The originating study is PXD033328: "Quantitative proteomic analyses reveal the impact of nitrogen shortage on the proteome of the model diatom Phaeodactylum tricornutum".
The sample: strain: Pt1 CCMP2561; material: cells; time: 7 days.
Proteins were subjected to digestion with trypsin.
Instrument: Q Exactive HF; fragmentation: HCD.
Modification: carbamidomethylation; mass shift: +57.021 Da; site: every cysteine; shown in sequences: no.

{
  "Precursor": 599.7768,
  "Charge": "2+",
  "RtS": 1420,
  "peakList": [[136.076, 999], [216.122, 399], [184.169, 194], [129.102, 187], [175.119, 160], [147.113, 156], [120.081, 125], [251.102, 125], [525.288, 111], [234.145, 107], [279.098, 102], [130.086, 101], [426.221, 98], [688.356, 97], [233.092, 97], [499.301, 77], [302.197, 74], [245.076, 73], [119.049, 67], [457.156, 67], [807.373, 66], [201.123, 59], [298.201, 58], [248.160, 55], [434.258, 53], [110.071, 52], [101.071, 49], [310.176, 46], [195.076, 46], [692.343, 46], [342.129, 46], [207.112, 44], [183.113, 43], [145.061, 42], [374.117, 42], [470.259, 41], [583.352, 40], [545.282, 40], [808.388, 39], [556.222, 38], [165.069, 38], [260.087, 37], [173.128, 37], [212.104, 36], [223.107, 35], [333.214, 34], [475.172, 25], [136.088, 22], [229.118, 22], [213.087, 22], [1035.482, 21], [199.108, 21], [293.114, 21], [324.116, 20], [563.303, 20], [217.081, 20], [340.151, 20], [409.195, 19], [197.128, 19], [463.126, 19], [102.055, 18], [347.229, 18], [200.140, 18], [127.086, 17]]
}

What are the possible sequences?
YDIDEETVSK
Confidence in the match: secure, 99%

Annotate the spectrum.
| m/z | ion |
|---|---|
| 102.055 | imm. E |
| 129.102 | y1-H2O |
| 130.086 | y1-NH3 |
| 136.076 | imm. Y |
| 147.113 | y1 |
| 234.145 | y2 |
| 251.102 | a2 |
| 279.098 | b2 |
| 333.214 | y3 |
| 374.117 | int(DEE) |
| 434.258 | y4 |
| 563.303 | y5 |
| 692.343 | y6 |
| 807.373 | y7 |
| 1035.482 | y9 |

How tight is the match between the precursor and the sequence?
We calculate m/z 599.7773, so the error is -0.9 ppm.

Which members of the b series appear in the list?
b2.

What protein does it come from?
WW domain-containing protein (PHATRDRAFT_47010, B7G255), residues 1072 to 1081.

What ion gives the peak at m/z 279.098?
The signal at m/z 279.098 is annotated b2: the first 2 residues (YD), charge 1+.